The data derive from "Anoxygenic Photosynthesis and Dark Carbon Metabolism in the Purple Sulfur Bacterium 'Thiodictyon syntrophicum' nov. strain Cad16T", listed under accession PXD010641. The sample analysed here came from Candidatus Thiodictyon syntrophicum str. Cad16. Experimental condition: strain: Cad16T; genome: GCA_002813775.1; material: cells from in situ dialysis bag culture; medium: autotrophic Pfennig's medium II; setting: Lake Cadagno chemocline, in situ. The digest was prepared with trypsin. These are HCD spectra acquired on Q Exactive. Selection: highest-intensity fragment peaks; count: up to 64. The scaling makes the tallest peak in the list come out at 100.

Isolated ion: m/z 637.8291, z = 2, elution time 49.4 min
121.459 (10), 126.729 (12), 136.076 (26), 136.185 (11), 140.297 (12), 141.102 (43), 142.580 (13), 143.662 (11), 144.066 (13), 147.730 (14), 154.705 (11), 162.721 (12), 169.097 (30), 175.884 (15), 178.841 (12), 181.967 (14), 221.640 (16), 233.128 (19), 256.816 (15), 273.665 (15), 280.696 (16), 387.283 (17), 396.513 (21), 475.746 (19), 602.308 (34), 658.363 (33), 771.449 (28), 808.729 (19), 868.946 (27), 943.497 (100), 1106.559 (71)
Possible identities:
1. APYGDLANLQGR, 0.90
Mods: none; Mass error: +1.7 ppm; Intensity explained: 52%; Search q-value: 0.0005; Protein: Pyridine nucleotide-disulfide oxidoreductase (THSYN_19115, A0A2K8UCQ2); Protein positions: 310-321; Residues whose order the peaks leave open: G4-D5, A7-R12
Matched peaks:
121.459 10 ?
126.729 12 ?
136.076 26 immonium Y
136.185 11 ?
140.297 12 ?
141.102 43 a2
142.580 13 ?
143.662 11 ?
144.066 13 ?
147.730 14 ?
154.705 11 ?
162.721 12 ?
169.097 30 b2
175.884 15 ?
178.841 12 ?
181.967 14 ?
221.640 16 ?
233.128 19 ?
256.816 15 ?
273.665 15 ?
280.696 16 ?
387.283 17 ?
396.513 21 ?
475.746 19 ?
602.308 34 y11 2+
658.363 33 y6
771.449 28 y7
808.729 19 ?
868.946 27 ?
943.497 100 y9
1106.559 71 y10